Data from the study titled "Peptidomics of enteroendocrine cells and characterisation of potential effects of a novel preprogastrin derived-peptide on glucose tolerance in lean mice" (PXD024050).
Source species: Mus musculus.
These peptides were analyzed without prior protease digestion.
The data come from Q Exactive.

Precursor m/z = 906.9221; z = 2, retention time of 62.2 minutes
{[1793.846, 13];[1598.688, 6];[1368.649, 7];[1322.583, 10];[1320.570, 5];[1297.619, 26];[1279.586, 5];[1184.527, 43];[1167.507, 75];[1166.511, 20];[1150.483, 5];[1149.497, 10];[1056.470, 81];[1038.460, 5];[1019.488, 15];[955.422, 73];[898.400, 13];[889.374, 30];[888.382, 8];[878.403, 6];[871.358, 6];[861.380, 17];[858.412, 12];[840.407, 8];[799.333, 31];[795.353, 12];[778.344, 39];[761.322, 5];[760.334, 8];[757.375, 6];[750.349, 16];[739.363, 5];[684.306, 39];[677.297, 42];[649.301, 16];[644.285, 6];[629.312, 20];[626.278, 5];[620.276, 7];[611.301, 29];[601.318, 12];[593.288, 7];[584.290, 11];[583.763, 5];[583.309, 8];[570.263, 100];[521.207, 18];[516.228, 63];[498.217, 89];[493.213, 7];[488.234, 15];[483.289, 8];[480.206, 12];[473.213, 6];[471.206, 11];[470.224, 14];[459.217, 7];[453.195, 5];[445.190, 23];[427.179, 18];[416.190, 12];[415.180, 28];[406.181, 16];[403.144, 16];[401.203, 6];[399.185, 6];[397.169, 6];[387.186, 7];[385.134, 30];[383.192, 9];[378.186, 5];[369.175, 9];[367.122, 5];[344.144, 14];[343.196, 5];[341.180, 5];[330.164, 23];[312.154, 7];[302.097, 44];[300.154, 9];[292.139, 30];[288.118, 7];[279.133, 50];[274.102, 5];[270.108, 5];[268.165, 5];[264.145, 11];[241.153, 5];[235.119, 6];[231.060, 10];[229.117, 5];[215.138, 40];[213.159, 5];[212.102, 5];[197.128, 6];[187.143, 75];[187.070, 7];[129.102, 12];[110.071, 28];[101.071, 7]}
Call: TLDDAIQTGVDNPGHPY (confidence 99%)
Modifications: none
Formula: C78H117N21O29
Monoisotopic mass: 1811.8326 Da
Explained intensity: 70%
Cleavages seen: 14 of 16
From protein: Creatine kinase B-type (Ckb, Q04447)
Location: 52-68
Protein's organism: Mus musculus
Precursor neutral mass: 1811.830 Da
Order taken from the database: T1-L2, P16-Y17
Identified fragments: [(101.071, "Q immonium"), (110.071, "H immonium"), (187.070, "DA internal"), (187.143, "a2+"), (197.128, "b2-H2O+"), (212.102, "NP internal"), (215.138, "b2+"), (229.117, "LD internal"), (231.060, "DD internal"), (235.119, "HP internal"), (279.133, "y2+"), (292.139, "PGH internal"), (300.154, "DAI internal"), (302.097, "DDA internal"), (312.154, "b3-H2O+"), (330.164, "b3+"), (343.196, "IQT internal"), (344.144, "LDD internal"), (406.181, "NPGH internal"), (415.180, "LDDA internal"), (416.190, "y3+"), (427.179, "b4-H2O+"), (445.190, "b4+"), (473.213, "y4+"), (488.234, "a5+"), (498.217, "b5-H2O+"), (516.228, "b5+"), (570.263, "y5+"), (583.763, "y11-H2O++"), (601.318, "a6+"), (611.301, "b6-H2O+"), (629.312, "b6+"), (684.306, "y6+"), (739.363, "b7-H2O+"), (757.375, "b7+"), (799.333, "y7+"), (840.407, "b8-H2O+"), (858.412, "b8+"), (898.400, "y8+"), (955.422, "y9+"), (1038.460, "y10-H2O+"), (1056.470, "y10+"), (1166.511, "y11-H2O+"), (1167.507, "y11-NH3+"), (1184.527, "y11+"), (1279.586, "y12-H2O+"), (1297.619, "y12+"), (1368.649, "y13+"), (1598.688, "y15+")]